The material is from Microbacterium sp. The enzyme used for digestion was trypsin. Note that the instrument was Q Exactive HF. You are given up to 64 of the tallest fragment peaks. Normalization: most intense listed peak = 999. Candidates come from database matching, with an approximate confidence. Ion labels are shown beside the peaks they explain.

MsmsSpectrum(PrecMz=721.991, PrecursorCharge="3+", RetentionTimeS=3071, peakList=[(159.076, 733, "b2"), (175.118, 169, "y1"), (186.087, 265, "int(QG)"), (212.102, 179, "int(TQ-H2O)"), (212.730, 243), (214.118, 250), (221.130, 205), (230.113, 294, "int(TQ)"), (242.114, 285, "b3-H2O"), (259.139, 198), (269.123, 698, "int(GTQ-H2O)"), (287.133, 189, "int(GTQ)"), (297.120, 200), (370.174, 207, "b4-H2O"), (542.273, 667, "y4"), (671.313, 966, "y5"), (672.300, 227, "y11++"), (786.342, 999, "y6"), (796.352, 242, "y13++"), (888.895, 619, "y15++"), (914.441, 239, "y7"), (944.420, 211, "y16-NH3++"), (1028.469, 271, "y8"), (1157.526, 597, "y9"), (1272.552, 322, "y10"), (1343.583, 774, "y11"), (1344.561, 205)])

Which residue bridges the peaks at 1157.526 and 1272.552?
Peak-to-peak difference 115.026; matches aspartate (D), residue mass 115.027.

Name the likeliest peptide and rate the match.
TGTQGQTFADENKDEYGFR (near certain)

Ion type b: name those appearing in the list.
b2.

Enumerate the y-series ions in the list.
y1, y4, y5, y6, y7, y8, y9, y10, y11, y13 and y15.

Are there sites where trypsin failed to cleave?
Total missed: 1 (after K13).